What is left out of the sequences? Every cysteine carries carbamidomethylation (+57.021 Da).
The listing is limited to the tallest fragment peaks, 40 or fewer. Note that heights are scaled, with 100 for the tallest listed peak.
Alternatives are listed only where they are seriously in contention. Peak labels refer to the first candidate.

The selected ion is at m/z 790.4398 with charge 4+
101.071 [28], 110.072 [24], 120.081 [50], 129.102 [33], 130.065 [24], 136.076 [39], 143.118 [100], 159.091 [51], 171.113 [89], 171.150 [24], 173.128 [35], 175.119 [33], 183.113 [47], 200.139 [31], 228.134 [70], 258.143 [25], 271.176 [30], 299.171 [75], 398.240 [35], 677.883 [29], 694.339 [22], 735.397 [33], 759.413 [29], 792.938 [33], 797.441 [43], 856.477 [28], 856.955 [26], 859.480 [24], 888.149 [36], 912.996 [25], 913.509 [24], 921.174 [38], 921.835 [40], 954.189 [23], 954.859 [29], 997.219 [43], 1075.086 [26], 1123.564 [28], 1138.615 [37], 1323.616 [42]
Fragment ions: Imm-Q = 101.071, a2 = 143.118, b2 = 171.113, y1 = 175.119, a3 = 200.139, b3 = 228.134, a4 = 271.176, b4 = 299.171, b5 = 398.240, y22^3+ = 759.413, b28^3+ = 888.149, y27^3+ = 921.174, y28^3+ = 954.189, y22^2+ = 1138.615
Suggested sequence: VAGAVVSSVLGATSTGEGPGEVTIRPLRPPQR
Confidence: 60%
Next best: none of these - 40%
Observed mass: 3157.730 Da

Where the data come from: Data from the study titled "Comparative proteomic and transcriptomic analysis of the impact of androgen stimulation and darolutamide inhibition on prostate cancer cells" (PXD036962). The sample was taken from Homo sapiens. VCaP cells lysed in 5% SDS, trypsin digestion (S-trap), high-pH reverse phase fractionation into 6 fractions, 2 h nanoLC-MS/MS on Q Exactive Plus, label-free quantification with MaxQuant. Recorded for this sample: strain: VCaP; material: prostate cancer cell line. Peptides were generated by digestion with trypsin. How were the spectra acquired? On Q Exactive Plus, using HCD.